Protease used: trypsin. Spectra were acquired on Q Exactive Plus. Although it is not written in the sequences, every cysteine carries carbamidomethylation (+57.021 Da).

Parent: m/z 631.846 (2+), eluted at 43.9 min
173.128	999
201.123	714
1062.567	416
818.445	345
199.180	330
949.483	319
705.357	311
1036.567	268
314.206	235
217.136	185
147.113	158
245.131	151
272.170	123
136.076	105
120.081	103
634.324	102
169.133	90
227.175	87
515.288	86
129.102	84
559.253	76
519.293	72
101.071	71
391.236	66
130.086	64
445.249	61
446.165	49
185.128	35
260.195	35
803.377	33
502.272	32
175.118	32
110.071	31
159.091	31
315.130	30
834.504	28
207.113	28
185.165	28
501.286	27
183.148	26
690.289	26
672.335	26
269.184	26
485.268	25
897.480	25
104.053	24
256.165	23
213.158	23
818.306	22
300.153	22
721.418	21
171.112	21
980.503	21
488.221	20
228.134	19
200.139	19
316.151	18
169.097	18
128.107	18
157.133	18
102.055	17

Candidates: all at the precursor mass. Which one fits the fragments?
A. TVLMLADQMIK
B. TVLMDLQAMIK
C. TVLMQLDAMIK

Answer: A, TVLMLADQMIK. Count the b and y ions that match: 12 for A, 9 for B and 9 for C.

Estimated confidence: firm, 99%
Explained peaks:
mz,ion
147.113,y1
260.195,y2
391.236,y3
519.293,y4
634.324,y5
705.357,y6
818.445,y7
949.483,y8
1062.567,y9
201.123,b2
314.206,b3
445.249,b4
129.102,y1-H2O
130.086,y1-NH3
501.286,y4-H2O
502.272,y4-NH3
173.128,a2
157.133,int. LA-CO
185.128,int. LA
185.165,int. VL-CO
213.158,int. VL
217.136,int. LM-CO
245.131,int. LM
300.153,int. LAD
315.130,int. ADQ
101.071,immonium Q
104.053,immonium M